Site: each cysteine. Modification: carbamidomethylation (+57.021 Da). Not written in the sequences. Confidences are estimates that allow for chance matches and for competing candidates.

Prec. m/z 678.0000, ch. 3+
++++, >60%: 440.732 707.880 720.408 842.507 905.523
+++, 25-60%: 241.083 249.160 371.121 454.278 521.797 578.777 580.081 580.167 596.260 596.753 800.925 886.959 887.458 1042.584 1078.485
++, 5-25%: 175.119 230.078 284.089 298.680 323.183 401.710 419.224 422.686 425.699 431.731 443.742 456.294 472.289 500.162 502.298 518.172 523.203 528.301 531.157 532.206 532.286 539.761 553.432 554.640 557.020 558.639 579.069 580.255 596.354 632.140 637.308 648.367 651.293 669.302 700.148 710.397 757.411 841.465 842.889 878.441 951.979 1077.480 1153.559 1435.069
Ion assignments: y1 +R at 175.119, y6 at 720.408, y8 +GK at 905.523, y9 +H at 1042.584, y9++ at 521.797, y13++ at 707.880, y14++ +V at 757.411, y15++ +S at 800.925, y17++ +GD at 886.959, y17-NH3++ at 878.441, internal-HGK at 323.183, y17++ 13C at 887.458
Candidates:
1. (carb)-SEGDSVGESVHGKPSVVYR - 90%
Formula: C85H134N26O32 | Precursor error: +6.1 ppm | Share of listed intensity explained: 35% | Backbone bonds with an ion: 8 of 18 | Source protein: Protein RER1 (RER1, O15258) | Position in protein: 2-20 | Species: Homo sapiens | Residues the ladder does not order: S1-E2, G3-D4, G7-V10, G12-K13, P14-Y18

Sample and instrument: Taxonomy: Homo sapiens. Digestion protease: trypsin. Fragmentation technique: HCD.